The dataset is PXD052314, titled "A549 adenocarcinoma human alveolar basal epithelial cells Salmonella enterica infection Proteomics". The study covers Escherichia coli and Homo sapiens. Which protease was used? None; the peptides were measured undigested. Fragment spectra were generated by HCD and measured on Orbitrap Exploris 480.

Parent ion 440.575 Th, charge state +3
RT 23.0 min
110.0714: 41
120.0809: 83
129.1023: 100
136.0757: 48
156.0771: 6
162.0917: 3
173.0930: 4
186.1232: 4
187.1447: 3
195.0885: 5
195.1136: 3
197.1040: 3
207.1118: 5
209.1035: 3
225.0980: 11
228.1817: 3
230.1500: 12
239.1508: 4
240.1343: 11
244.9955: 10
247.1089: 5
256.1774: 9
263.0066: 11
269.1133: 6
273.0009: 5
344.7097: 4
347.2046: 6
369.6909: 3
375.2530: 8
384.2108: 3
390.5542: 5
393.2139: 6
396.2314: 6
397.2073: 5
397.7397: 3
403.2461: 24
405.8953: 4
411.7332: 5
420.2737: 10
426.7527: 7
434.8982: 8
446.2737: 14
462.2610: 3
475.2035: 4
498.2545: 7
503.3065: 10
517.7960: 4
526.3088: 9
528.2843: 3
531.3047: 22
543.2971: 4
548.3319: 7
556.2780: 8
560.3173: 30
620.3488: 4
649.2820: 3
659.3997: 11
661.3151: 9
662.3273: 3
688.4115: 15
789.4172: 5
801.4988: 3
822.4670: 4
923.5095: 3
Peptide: RVFQKYTKYS
Probability correct: 99%
Mods: none
Chemical formula: C62H94N16O16
Theoretical neutral mass: 1318.7034 Da
Taxon: Homo sapiens
Neutral mass: 1318.703 Da
Residues the ladder does not order: R1-V2, Y9-S10
Ion assignments: 269.1133 = y2 | 397.2073 = y3 | 498.2545 = y4 | 661.3151 = y5 | 789.4172 = y6 | 256.1774 = b2 | 403.2461 = b3 | 531.3047 = b4 | 659.3997 = b5 | 822.4670 = b6 | 411.7332 = b6²⁺ | 923.5095 = b7 | 462.2610 = b7²⁺ | 526.3088 = b8²⁺ | 239.1508 = b2-NH3 | 120.0809 = b2-NH3²⁺ | 517.7960 = b8-NH3²⁺ | 228.1817 = a2 | 375.2530 = a3 | 503.3065 = a4 | 434.8982 = p-NH3³⁺ | 230.1500 = internal TK | 393.2139 = internal KYT | 556.2780 = internal YTKY | 136.0757 = imm Y
Likely also present: FSHGTHEYHAETIKNVRTA (5+), giving 347.2046 = y3 | 446.2737 = y4 | 560.3173 = y5 | 688.4115 = y6 | 801.4988 = y7